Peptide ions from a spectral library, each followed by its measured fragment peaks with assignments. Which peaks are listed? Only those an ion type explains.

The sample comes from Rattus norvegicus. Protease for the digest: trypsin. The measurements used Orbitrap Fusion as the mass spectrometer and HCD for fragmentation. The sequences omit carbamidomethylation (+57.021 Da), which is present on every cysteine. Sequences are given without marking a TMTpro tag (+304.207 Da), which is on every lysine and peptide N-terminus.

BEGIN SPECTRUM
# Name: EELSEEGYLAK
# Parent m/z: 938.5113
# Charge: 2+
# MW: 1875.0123
1442.766|14 y10
1425.708|10 b10
1354.667|23 b9
1241.583|38 b8
1213.590|15 a8
1200.641|24 y8
1113.606|10 y7
1078.520|41 b7
1021.499|44 b6
993.502|12 a6
984.567|19 y6
929.506|14 precursor-H2O²⁺
892.457|38 b5
874.447|9 b5-H2O
855.525|34 y5
798.504|13 y4
763.415|31 b4
676.383|40 b3
648.388|18 a3
635.440|35 y3
563.299|63 b2
535.304|13 a2
522.357|60 y2
451.320|100 y1
434.257|61 b1
406.262|10 a1
305.214|44 intact tag
136.076|10 imm Y
END SPECTRUM
Posterior probability: 0.99

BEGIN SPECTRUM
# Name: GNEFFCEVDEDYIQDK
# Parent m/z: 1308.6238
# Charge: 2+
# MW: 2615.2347
1188.530|13 b7
1085.578|7 y6
1060.490|9 b6 iso1
1059.486|7 b6
970.551|14 y5
953.521|17 y5-NH3
899.457|20 b5
807.489|13 y4
752.389|36 b4
724.395|18 a4
694.404|29 y3
677.378|9 y3-NH3
605.321|44 b3
577.326|11 a3
566.346|27 y2
476.278|20 b2
451.320|100 y1
448.284|6 a2
362.236|19 b1
305.214|51 intact tag
END SPECTRUM
Posterior probability: 0.99